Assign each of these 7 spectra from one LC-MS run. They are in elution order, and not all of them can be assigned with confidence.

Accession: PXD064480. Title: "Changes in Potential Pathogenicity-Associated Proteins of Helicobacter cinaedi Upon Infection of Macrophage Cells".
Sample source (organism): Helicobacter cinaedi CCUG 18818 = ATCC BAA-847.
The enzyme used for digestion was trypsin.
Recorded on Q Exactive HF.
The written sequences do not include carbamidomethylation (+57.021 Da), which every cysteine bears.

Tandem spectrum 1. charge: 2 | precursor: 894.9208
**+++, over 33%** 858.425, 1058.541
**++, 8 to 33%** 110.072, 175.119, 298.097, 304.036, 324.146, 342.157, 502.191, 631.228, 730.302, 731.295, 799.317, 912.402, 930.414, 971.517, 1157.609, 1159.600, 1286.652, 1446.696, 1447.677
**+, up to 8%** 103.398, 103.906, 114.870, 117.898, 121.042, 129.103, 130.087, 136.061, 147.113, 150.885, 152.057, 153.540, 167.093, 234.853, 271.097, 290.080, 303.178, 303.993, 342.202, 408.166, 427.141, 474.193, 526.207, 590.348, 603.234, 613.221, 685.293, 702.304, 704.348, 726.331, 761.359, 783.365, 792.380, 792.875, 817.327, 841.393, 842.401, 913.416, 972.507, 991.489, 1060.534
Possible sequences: not identified

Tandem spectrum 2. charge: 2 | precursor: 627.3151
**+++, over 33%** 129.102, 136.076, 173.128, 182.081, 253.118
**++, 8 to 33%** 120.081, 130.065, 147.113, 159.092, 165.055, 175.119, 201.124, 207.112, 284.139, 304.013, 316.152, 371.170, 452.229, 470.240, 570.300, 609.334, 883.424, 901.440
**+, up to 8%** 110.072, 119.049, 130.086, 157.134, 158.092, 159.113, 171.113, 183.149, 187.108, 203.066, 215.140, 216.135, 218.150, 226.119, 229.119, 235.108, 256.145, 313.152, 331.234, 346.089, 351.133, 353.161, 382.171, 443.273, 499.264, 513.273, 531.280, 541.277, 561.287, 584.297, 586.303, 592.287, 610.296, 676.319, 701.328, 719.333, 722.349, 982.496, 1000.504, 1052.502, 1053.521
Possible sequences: unassigned

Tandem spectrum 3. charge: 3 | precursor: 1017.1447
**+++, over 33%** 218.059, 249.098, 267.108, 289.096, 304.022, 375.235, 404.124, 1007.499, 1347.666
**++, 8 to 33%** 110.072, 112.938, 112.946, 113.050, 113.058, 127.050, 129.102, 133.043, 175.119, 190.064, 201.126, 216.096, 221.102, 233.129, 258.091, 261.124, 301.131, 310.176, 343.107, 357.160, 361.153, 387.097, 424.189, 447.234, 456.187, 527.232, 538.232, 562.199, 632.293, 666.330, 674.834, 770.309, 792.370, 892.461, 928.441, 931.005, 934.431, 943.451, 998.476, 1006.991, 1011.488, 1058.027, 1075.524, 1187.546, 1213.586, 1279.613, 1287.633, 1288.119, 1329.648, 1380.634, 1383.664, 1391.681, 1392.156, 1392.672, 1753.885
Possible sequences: no peptide assigned

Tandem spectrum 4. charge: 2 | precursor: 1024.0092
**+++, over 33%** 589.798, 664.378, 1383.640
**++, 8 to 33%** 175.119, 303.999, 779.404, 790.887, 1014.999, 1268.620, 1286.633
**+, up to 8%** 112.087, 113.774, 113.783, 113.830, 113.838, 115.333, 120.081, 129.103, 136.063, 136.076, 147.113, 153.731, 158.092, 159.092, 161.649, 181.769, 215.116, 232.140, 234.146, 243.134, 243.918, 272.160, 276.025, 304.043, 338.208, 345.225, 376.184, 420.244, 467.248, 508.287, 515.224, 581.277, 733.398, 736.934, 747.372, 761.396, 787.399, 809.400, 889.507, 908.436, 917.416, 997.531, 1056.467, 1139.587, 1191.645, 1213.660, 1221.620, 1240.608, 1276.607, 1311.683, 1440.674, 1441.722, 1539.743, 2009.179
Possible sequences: unidentified

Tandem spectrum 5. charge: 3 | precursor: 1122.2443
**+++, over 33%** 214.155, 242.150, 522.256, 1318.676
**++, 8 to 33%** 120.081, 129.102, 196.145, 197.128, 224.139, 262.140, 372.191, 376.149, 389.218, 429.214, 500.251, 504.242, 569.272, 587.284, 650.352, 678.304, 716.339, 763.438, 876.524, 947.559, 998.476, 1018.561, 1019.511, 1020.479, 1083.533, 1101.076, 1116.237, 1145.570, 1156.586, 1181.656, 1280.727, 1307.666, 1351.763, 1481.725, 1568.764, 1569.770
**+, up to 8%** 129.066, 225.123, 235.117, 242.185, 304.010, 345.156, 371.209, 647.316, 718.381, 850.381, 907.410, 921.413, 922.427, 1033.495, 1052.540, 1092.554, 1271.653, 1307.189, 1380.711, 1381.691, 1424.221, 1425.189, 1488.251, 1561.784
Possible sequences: unknown

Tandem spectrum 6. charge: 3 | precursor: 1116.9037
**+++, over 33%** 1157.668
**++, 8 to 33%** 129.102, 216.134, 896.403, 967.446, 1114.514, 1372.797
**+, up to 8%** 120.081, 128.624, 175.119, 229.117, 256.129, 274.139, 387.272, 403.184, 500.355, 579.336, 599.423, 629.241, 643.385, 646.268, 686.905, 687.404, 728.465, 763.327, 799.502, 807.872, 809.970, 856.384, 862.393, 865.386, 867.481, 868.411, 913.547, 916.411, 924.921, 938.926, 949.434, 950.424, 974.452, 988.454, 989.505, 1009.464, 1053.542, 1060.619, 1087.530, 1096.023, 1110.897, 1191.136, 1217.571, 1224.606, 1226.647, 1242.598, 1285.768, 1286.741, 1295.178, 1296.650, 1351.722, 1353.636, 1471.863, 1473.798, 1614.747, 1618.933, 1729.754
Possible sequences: unassigned

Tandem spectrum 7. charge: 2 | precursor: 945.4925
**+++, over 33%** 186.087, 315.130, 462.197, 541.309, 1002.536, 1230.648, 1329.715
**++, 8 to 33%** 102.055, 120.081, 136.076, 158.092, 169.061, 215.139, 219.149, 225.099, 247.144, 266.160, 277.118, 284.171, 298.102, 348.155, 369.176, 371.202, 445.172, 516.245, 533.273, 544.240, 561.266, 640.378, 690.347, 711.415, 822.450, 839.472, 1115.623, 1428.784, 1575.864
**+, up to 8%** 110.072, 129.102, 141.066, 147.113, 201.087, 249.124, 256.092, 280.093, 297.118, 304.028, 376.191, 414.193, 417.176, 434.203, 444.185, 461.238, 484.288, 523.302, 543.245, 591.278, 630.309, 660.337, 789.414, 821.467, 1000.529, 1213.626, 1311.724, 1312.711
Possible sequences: no confident match